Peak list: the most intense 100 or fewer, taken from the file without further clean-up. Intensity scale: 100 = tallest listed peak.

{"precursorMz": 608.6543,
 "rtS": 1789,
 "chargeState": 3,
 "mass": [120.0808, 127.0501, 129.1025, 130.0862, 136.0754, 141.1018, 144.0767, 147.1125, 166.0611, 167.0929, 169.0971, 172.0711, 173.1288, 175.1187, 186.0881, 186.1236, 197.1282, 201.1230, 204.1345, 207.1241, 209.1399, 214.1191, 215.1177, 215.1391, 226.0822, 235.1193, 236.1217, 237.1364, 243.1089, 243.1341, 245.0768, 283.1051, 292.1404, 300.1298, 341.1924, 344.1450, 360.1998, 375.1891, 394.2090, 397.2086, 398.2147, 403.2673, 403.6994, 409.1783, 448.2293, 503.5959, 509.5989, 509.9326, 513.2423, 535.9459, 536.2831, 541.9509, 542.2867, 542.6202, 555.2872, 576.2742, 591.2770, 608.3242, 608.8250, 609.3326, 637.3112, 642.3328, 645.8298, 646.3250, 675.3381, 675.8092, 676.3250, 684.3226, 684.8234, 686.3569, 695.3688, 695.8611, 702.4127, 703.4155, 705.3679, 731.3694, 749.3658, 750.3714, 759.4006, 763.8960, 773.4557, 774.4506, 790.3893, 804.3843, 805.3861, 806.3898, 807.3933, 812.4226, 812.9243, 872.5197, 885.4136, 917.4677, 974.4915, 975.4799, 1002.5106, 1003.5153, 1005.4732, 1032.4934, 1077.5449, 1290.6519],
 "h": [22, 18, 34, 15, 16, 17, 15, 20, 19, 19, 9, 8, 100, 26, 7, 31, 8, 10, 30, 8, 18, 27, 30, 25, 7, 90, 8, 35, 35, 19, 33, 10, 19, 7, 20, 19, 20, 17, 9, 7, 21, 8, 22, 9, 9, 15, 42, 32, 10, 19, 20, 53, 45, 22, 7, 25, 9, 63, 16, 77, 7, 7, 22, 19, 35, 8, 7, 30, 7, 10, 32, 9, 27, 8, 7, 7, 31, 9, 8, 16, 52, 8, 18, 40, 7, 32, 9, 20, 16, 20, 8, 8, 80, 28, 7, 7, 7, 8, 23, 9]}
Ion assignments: y1 (147.1125); y2 (204.1345); y3 (398.2147); y4 (513.2423); y6 (749.3658); y6(2+) (375.1891); y7 (806.3898); y7(2+) (403.6994); y10 (1077.5449); y12 (1290.6519); y12(2+) (645.8298); y13(2+) (695.3688); y14(2+) (763.8960); y14(3+) (509.5989); y15(2+) (812.4226); y15(3+) (541.9509); b2 (201.1230); y1-H2O (129.1025); y1-NH3 (130.0862); y2-H2O (186.1236); y9-H2O (1002.5106); y12-NH3(2+) (637.3112); y13-H2O(2+) (686.3569); b8-NH3(2+) (394.2090); b14-NH3(2+) (705.3679); a2 (173.1288); int. PHVN (448.2293); y14(3+) isotope (509.9326); y15(3+) isotope (542.2867); y15(3+) 2nd isotope (542.6202); y6 isotope (750.3714); y7 isotope (807.3933); y15(2+) isotope (812.9243); y9-H2O isotope (1003.5153)
Proposed peptide: SLPHVNVGTIGHVDH(cam)GK
Match confidence: tentative, 55%
Also possible: SLPHVNVGTIGHVD(cam)HGK, doubtful, 15%
Same sequence; the site is what is uncertain.
Measured neutral mass: 1822.941 Da

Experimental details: Proteins were digested with trypsin. The measurements used Q Exactive Plus as the mass spectrometer and HCD for fragmentation.